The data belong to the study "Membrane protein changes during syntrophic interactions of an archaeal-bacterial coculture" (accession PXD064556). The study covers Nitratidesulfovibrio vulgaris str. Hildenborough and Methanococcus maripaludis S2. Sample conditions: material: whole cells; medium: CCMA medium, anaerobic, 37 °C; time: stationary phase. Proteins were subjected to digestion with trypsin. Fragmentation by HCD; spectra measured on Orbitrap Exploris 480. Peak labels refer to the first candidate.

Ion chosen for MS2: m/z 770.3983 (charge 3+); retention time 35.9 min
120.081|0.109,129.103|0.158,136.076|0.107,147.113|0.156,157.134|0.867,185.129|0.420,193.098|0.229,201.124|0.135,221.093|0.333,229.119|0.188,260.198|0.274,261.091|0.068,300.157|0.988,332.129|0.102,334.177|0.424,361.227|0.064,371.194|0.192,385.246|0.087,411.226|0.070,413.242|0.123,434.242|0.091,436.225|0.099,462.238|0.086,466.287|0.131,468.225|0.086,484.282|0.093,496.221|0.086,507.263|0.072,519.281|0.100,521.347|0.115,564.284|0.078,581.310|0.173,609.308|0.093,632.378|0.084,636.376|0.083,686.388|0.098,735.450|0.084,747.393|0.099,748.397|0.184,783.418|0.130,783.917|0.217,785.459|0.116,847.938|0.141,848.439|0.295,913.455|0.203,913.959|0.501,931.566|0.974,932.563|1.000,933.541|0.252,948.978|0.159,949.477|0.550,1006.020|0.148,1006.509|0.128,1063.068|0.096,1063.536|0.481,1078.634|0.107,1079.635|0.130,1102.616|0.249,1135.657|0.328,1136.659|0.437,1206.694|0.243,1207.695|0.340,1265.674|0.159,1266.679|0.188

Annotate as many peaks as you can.
147.113 -> y1 +K; 260.198 -> y2 +I; 519.281 -> y5 +SGD; 747.393 -> y7 +DL; 1102.616 -> y11; 1265.674 -> y12 +Y; 783.418 -> y15(2+) +ATQ; 847.938 -> y16(2+) +E; 913.455 -> y17(2+) +M; 948.978 -> y18(2+) +A; 185.129 -> b2 +AI; 300.157 -> b3 +D; 413.242 -> b4 +L; 484.282 -> b5 +A; 129.103 -> y1-H2O; 157.134 -> a2; 385.246 -> a4; 332.129 -> internal-AME; 136.076 -> Y immonium; 783.917 -> y15(2+) M+1; 1266.679 -> y12 M+1

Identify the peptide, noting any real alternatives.
AIDLAMEATQYGIGKDLSGDIK (prob. 99%)
Probably co-isolated: GYLAGFPVVDFKVK, charge 2, m/z 770.44; its peaks: 221.093 -> b2; 334.177 -> b3; 462.238 -> b5; 521.347 -> y4; 609.308 -> b6; 636.376 -> y5; 931.566 -> y8; 1078.634 -> y9; 1135.657 -> y10; 1206.694 -> y11